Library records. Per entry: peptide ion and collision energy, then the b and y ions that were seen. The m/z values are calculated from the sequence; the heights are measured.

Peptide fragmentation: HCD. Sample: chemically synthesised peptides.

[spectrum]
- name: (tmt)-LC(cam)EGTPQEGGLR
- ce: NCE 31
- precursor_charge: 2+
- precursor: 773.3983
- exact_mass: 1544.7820
        Mass       I(rel)   assignment
======================================
     175.119          509           y1
     343.254          589           b1
     402.246          789           y4
     503.285          100           b2
     632.328          430           b3
     689.349          120           b4
     756.400          500           y7
     790.397          999           b5
     857.448          100           y8
     914.469          549           y9
    1015.508          210           b7
    1043.512          250          y10
    1144.551          549           b8
    1203.542          839          y11
    1258.594          200          b10
    1371.678          280          b11

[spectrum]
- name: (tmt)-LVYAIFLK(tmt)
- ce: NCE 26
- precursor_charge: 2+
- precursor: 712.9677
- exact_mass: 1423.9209
        Mass       I(rel)   assignment
======================================
     343.254          789           b1
     376.276          539           y1
     442.323          879           b2
     489.360          330           y2
     605.386          470           b3
     636.428          709           y3
     676.423          509           b4
     749.512          509           y4
     789.507          599           b5
     820.549          480           y5
     936.576          320           b6
     983.613          999           y6
    1049.660          340           b7
    1082.681          679           y7

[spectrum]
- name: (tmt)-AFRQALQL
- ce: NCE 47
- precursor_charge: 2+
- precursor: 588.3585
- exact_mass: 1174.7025
        Mass       I(rel)   assignment
======================================
     132.102          388           y1
     260.160          224           y2
     301.207          999           b1
     366.721          522         b4++
     402.240          432         b5++
     444.282           30           y4
     448.276          775           b2
     458.782          149         b6++
     522.811           75         b7++
     572.340           30           y5
     604.377          716           b3
     728.441           45           y6
     732.435          149           b4
     803.473          119           b5
     875.510           60           y7
     916.557           30           b6

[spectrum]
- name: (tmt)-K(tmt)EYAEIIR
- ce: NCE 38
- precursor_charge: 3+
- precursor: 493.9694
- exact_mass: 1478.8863
        Mass       I(rel)   assignment
======================================
     175.119          450           y1
     288.203           40           y2
     294.218           40         b1++
     358.739          130         b2++
     401.287          130           y3
     440.271          130         b3++
     475.789          190         b4++
     530.330           50           y4
     540.310          999         b5++
     596.853          210         b6++
     601.367           70           y5
     764.430          110           y6
     893.473           80           y7
     950.571           10           b4
    1079.614           50           b5

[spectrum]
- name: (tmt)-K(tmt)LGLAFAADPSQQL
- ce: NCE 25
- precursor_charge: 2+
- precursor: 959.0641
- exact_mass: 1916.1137
        Mass       I(rel)   assignment
======================================
     260.160           60           y2
     388.219           30           y3
     572.304          509           y5
     580.384           60         b7++
     587.428           30           b1
     615.902           60         b8++
     673.416          999         b9++
     687.331           70           y6
     700.512           30           b2
     721.942           40        b10++
     757.534           10           b3
     758.368           20           y7
     765.458           70        b11++
     829.488          260        b12++
     870.618           40           b4
     893.517          500        b13++
     976.473           20           y9
    1088.723           60           b6
    1159.760           60           b7
    1230.797           90           b8
    1345.824          390           b9
    1529.909           30          b11
    1657.968           30          b12